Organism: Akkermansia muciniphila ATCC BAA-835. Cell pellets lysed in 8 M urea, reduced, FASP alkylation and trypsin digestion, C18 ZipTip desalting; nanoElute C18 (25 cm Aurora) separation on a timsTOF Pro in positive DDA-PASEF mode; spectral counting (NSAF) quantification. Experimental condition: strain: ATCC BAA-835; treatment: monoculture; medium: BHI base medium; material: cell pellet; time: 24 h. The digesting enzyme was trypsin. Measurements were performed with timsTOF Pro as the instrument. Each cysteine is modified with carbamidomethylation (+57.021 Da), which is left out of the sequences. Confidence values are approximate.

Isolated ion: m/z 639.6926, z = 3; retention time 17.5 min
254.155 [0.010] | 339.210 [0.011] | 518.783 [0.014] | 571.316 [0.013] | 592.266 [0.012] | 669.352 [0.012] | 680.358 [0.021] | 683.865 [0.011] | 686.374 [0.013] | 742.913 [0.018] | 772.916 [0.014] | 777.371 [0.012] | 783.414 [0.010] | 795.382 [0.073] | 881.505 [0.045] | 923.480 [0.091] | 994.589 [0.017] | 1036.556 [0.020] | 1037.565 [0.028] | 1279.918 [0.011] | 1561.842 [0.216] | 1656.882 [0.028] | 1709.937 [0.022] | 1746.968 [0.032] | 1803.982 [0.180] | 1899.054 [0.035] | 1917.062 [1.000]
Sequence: IGGKPVTEVIKDTEW(+3.99)LK (0.35)
Fragment matches: y5 680.358, y6 795.382, y7 923.480, y8 1036.556, y8^2+ 518.783, y13 1561.842, y15 1746.968, y16 1803.982, b9 881.505, b10 994.589, y6-H2O 777.371, y13-NH3^2+ 772.916, p 1917.062